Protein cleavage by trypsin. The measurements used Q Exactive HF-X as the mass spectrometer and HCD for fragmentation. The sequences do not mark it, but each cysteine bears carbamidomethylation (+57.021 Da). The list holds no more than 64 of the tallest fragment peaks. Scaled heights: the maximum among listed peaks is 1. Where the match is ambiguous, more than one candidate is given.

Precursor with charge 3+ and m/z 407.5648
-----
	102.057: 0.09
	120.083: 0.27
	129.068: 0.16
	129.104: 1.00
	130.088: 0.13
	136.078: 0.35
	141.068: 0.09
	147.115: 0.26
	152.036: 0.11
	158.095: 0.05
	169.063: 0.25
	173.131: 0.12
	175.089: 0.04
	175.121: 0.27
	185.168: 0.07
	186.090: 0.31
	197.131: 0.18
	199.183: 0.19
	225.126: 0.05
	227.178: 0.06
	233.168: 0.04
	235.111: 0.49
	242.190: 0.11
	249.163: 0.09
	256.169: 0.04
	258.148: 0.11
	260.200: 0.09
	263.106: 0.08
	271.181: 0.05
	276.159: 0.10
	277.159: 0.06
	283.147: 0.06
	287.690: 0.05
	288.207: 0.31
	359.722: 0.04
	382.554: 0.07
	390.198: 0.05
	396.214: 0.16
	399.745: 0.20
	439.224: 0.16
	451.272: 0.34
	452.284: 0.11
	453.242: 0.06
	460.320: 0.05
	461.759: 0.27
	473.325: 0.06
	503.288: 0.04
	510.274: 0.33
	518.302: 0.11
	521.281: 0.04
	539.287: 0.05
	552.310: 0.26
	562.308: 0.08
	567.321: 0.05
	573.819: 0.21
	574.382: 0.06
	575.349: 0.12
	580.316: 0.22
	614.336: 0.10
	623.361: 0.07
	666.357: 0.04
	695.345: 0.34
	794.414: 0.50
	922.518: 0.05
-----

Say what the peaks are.
175.121 [y1]; 288.207 [y2]; 451.272 [y3]; 580.316 [y4]; 695.345 [y5]; 794.414 [y6]; 922.518 [y7]; 461.759 [y7 2+]; 518.302 [y8 2+]; 186.090 [b2]; 562.308 [y4-H2O]; 453.242 [y7-NH3 2+]; 573.819 [y9-NH3 2+]; 169.063 [b2-NH3]; 623.361 [b6-H2O]; 158.095 [a2]; 271.181 [a3]; 102.057 [imm. E]; 136.078 [imm. Y]

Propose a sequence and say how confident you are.
GQIKVDEYLR
Match confidence: confident

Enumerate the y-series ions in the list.
y1, y2, y3, y4, y5, y6, y7 and y8.